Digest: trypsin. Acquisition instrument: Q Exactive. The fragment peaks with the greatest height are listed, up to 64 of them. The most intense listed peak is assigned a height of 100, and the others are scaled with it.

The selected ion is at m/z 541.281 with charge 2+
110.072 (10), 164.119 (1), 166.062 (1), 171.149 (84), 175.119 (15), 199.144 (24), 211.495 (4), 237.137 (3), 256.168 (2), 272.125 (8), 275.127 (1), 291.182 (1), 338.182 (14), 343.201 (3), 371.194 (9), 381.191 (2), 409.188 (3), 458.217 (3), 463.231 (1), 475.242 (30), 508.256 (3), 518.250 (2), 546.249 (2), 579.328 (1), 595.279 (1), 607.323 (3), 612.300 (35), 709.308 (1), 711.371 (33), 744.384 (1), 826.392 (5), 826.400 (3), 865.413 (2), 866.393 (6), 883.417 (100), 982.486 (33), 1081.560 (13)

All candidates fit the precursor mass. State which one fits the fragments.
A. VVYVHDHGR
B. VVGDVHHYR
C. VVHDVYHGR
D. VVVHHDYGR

Selected: B, VVGDVHHYR. The b and y ion matches total 4 for A, 13 for B, 4 for C and 4 for D.

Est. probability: 99%
Fragment matches: imm H at 110.07 | a2 at 171.15 | y1 at 175.12 | b2 at 199.14 | internal VH at 237.14 | b3 at 256.17 | internal VGD at 272.13 | internal HH at 275.13 | y2 at 338.18 | a4 at 343.20 | b4 at 371.19 | y3-17 at 458.22 | y3 at 475.24 | a6 at 579.33 | y4-17 at 595.28 | b6 at 607.32 | y4 at 612.30 | y5 at 711.37 | b7 at 744.38 | y6 at 826.39 | y7-18 at 865.41 | y7-17 at 866.39 | y7 at 883.42 | y8 at 982.49 | precursor at 1081.56